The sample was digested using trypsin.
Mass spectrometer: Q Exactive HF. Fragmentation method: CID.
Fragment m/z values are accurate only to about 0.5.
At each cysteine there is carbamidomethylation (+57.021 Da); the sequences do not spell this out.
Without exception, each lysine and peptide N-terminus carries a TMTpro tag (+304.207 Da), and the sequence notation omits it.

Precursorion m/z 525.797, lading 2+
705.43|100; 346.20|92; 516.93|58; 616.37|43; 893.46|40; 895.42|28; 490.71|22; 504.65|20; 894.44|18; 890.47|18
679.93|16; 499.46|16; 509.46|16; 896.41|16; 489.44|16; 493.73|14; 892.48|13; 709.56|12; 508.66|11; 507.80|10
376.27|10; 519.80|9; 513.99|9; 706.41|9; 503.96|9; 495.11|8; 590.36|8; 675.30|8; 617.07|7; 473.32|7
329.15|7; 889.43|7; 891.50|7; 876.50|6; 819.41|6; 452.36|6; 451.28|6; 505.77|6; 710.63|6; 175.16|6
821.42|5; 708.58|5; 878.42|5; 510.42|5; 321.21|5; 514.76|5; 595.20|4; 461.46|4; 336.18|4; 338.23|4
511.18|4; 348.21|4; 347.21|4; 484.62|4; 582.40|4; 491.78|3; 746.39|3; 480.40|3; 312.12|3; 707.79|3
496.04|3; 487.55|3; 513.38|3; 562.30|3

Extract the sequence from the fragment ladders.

Taking the precursor at m/z 525.797 with its charge of 2+, we get a neutral mass of 1049.579 Da.

With water plus a proton (19.018) as the starting point, the y ladder from the C-terminus reads:
y1 175.16: +156.14 = R
y3 346.20: +171.04 = a mass that would fit G + N
y ion 675.30: +329.10 = a stretch of undetermined residues
Remainder from the last y ion to MH+: 375.29 = A with the terminal +304.21

b series from the N-terminal end, starting value H+ (1.007):
b1 376.27: +375.26 = A with the terminal +304.21
b2 489.44: +113.17 = L/I
b3 590.36: +100.92 = T
b4 705.43: +115.07 = D
b5 819.41: +113.98 = N
b6 876.50: +57.09 = G
Last b ion to MH+ minus water: 156.08 = R

Calculated mass 1049.579 Da; matched peptide ALTDNGR. The mass differences alone cannot distinguish L from I.

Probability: 99%
Peak labels:
b4 705.43
y3 346.20
parent-H2O^2+ 516.93
b2 489.44
b1 376.27
b4 M+1 706.41
b3 590.36
y6 675.30
b6 876.50
b5 819.41
y1 175.16
a1 348.21